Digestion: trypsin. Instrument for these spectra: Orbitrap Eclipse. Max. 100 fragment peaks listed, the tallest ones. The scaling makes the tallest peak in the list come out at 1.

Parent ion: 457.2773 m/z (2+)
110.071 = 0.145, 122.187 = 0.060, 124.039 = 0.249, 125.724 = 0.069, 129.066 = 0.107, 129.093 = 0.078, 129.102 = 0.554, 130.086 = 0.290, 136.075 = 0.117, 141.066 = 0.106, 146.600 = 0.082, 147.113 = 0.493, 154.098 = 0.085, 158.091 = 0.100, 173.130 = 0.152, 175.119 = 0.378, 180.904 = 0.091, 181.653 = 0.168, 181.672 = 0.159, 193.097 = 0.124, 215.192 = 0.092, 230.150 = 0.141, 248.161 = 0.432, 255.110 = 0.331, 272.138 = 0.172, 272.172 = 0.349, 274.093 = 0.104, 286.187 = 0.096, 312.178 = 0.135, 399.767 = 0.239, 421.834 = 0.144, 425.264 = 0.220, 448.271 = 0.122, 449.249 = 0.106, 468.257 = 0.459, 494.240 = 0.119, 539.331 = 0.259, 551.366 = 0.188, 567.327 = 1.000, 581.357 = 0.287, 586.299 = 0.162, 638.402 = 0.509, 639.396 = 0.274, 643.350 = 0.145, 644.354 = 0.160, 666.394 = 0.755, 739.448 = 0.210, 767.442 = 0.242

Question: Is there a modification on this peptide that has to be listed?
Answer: No, there is none to report.

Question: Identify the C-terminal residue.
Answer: K = lysine.

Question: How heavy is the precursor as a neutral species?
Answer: The neutral mass is 912.540 Da, from (m/z − 1.00728) × 2.

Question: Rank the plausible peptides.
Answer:
* DRPVVVTK (99%)

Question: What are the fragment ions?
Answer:
y1 147.113
y2 248.161
y7²⁺ 399.767
b2 272.138
b4 468.257
b5 567.327
b6 666.394
b7 767.442
y1-H2O 129.102
y1-NH3 130.086
y2-H2O 230.150
b2-NH3 255.110
a5 539.331
a6 638.402
a7 739.448
precursor-H2O²⁺ 448.271

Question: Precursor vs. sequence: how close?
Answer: The m/z should be 457.2769 in theory, so the error is +0.9 ppm.

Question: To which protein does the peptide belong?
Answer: AbiEi antitoxin C-terminal domain-containing protein (Rv2827c, P71625), residues 25 to 32.

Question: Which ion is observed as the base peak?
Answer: Ion: b5. m/z: 567.327. Corresponds to the first 5 residues (DRPVV), charge 1+.

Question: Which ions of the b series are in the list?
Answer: b2, b4, b5, b6 and b7.